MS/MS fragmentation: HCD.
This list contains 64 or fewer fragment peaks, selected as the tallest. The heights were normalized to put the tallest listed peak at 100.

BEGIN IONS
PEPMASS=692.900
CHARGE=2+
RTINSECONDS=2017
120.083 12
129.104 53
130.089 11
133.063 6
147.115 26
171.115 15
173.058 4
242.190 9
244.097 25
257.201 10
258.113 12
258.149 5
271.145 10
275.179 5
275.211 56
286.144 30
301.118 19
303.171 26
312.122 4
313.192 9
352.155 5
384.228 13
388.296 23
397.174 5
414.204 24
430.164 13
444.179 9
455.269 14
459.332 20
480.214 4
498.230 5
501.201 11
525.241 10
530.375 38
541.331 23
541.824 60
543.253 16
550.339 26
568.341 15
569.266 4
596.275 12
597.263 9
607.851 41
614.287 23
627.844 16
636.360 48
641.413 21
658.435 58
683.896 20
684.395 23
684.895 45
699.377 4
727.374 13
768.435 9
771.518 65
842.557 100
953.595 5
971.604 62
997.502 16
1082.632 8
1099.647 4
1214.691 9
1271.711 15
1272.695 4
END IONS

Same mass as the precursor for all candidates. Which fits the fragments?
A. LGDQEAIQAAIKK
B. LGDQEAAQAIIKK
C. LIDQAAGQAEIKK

A (LGDQEAIQAAIKK).

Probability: 0.99
Peaks accounted for: y1-H2O at 129.104; y1-NH3 at 130.089; y1 at 147.115; b2 at 171.115; int GD at 173.058; int IK at 242.190; int DQ at 244.097; y2-H2O at 257.201; int QE at 258.113; a3 at 258.149; int QAA at 271.145; y2 at 275.211; b3 at 286.144; int GDQ at 301.118; int AIQ at 313.192; int AIQA at 384.228; y3 at 388.296; b4-NH3 at 397.174; b4 at 414.204; int GDQE at 430.164; int DQEA at 444.179; y4 at 459.332; b5-H2O at 525.241; y5 at 530.375; y10-H2O++ at 541.331; y10-NH3++ at 541.824; b5 at 543.253; y10++ at 550.339; b6-H2O at 596.275; b6-NH3 at 597.263; y11++ at 607.851; b6 at 614.287; y12-NH3++ at 627.844; y12++ at 636.360; y6-NH3 at 641.413; y6 at 658.435; parent-H2O++ at 683.896; parent-NH3++ at 684.395; a7 at 699.377; b7 at 727.374; y7 at 771.518; y8 at 842.557; y9-H2O at 953.595; y9 at 971.604; b10 at 997.502; y10-NH3 at 1082.632; y11 at 1214.691; y12 at 1271.711